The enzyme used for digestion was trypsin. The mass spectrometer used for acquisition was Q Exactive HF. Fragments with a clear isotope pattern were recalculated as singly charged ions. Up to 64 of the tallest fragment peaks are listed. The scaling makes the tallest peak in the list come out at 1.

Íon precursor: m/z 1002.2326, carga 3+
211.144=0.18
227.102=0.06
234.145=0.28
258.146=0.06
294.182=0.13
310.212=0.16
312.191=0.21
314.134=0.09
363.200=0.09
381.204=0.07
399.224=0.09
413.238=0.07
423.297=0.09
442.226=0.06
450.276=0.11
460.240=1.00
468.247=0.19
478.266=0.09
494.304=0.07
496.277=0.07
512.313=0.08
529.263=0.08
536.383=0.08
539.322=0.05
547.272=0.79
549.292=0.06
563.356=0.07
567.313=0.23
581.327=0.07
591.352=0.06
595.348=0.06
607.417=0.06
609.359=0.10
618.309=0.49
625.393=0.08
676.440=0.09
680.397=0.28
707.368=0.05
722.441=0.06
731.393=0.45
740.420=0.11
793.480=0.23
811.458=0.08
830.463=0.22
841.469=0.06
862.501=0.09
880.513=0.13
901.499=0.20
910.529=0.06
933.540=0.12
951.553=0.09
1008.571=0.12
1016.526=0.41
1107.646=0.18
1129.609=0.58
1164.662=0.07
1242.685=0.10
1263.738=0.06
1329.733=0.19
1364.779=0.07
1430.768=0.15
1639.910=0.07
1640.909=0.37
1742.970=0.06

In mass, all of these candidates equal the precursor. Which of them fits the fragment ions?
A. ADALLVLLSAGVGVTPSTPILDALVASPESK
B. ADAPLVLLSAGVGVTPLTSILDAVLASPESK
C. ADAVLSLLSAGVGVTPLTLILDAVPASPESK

Result: B, ADAPLVLLSAGVGVTPLTSILDAVLASPESK. The b and y ions that match come to 9 for A, 24 for B and 4 for C.

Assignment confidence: 0.99
Peak assignments: {"y4": 460.24, "y5": 547.27, "y11": 1129.61, "y6": 618.31, "y7": 731.39, "y10": 1016.53, "y16": 1640.91, "y2": 234.15, "b7": 680.40, "b8": 793.48, "b6": 567.31, "y8": 830.46, "int. TPL": 312.19, "y9": 901.50, "b5": 468.25, "y13": 1329.73, "int. PL": 211.14, "b12": 1107.65, "int. PLV": 310.21, "y14": 1430.77, "b9": 880.51, "int. TPL-H2O": 294.18, "b11": 1008.57, "b10-H2O": 933.54, "y12": 1242.69, "int. PLVL": 423.30, "int. SPE": 314.13, "int. PLTS": 399.22, "b9-H2O": 862.50, "b10": 951.55, "int. PLVLL": 536.38, "y5-H2O": 529.26, "int. PLTSIL": 625.39, "b15": 1364.78, "int. TPLT": 413.24, "b13": 1164.66, "b14": 1263.74, "int. PE": 227.10, "y4-H2O": 442.23, "int. GVT": 258.15, "a6": 539.32}